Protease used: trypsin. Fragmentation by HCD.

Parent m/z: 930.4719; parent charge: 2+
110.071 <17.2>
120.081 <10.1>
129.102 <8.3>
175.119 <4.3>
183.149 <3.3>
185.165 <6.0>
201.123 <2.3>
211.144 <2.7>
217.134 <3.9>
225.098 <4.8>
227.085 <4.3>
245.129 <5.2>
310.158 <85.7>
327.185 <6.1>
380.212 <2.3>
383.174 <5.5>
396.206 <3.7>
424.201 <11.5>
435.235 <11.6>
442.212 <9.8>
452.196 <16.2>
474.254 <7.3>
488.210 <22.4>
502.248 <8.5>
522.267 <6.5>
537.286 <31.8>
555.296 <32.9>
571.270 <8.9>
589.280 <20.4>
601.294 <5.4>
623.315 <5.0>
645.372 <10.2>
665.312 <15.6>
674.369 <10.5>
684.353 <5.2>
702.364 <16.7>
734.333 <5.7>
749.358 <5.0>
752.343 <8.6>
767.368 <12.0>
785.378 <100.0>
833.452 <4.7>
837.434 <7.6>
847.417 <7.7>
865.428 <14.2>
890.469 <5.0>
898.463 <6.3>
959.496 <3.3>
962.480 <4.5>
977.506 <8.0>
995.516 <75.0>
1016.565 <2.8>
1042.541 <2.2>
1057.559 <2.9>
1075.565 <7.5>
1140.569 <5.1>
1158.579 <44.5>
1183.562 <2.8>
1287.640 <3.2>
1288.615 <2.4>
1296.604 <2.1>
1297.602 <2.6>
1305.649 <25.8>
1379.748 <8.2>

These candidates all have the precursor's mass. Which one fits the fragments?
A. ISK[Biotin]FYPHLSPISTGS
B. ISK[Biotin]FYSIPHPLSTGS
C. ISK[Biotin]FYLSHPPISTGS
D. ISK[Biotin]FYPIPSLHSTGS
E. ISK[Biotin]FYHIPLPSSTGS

Option D. b and y ions that find a matching peak: 9 for A, 7 for B, 7 for C, 13 for D and 7 for E.

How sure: fairly high, 90%
What each peak is: 110.071 H immonium; 120.081 F immonium; 183.149 int PI-CO; 201.123 b2; 211.144 int PI; 225.098 int HS; 424.201 int SK[Biotin]-H2O; 435.235 int PSLH; 442.212 int SK[Biotin]; 474.254 int K[Biotin]F-CO; 488.210 y5; 502.248 int K[Biotin]F; 522.267 int PSLHS; 537.286 b3-H2O; 555.296 b3; 571.270 int SK[Biotin]F-H2O; 589.280 int SK[Biotin]F; 601.294 y6; 623.315 int PSLHST; 645.372 int PIPSLH; 665.312 int K[Biotin]FY; 674.369 a4; 684.353 b4-H2O; 702.364 b4; 752.343 int SK[Biotin]FY; 767.368 y8-H2O; 785.378 y8; 837.434 a5; 847.417 b5-H2O; 865.428 b5; 898.463 y9; 962.480 b6; 977.506 y10-H2O; 995.516 y10; 1057.559 b7-H2O; 1075.565 b7; 1140.569 y11-H2O; 1158.579 y11; 1287.640 y12-H2O; 1305.649 y12